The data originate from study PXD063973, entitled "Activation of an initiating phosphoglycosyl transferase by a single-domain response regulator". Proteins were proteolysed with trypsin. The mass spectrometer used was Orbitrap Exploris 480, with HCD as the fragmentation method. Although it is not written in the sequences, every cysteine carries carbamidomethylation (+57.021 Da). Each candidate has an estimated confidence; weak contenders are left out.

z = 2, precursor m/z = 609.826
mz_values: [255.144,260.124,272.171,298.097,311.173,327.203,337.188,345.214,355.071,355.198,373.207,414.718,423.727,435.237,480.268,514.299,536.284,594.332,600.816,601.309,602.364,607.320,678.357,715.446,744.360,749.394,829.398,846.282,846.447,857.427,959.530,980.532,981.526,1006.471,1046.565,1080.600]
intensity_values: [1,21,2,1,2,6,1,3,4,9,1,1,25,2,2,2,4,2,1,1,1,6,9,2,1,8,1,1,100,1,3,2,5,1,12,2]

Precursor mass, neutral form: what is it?
Taking the proton mass 1.00728 off the m/z and then multiplying by 2 gives 1217.637 Da.

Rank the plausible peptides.
TASLPAAATYPR [confident, 99%]

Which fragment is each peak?
846.447 (y8); 423.727 (y8++); 260.124 (b3); 1046.565 (y10); 678.357 (y6); 355.198 (b4-H2O); 749.394 (y7); 607.320 (y5); 536.284 (y4); 345.214 (a4); 959.530 (y9); 272.171 (y2); 480.268 (y9++); 311.173 (int. PAAA); 435.237 (y3); 255.144 (y2-NH3); 373.207 (b4); 601.309 (precursor-NH3++); 414.718 (y8-H2O++)

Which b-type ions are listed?
b3 and b4.

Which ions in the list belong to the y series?
y2, y3, y4, y5, y6, y7, y8, y9 and y10.

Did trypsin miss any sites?
None were missed.